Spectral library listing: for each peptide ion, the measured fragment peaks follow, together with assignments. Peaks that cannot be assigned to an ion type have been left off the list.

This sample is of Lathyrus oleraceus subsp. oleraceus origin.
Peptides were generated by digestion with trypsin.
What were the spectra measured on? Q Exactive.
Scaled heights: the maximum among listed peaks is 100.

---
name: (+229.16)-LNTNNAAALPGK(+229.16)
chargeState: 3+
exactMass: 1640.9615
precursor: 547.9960
mz: [143.0812,158.0924,186.0873,229.0932,230.1700,315.2590,343.2539,376.2753,433.2968,457.2969,512.3384,530.3496,540.3336,558.3444,643.4332,644.3916,654.3754,672.3871,714.4698,758.4352,769.4033,786.4296,829.4721,840.4402,857.4669,900.5081,911.4768,928.5042,971.5471,982.5156,999.5415]
intensity: [1,1,1,2,18,4,10,18,34,19,3,100,5,11,4,3,7,35,2,5,28,74,6,9,44,3,5,17,2,2,8]
ion: ["int AA","int NA-CO","int NA","int NN","cleaved tag","a1","b1","y1","y2","b2","y3-H2O","y3","b3-H2O","b3","y4","a4","b4-H2O","b4","y5","a5","b5-NH3","b5","a6","b6-NH3","b6","a7","b7-NH3","b7","a8","b8-NH3","b8"]
Probability: 99%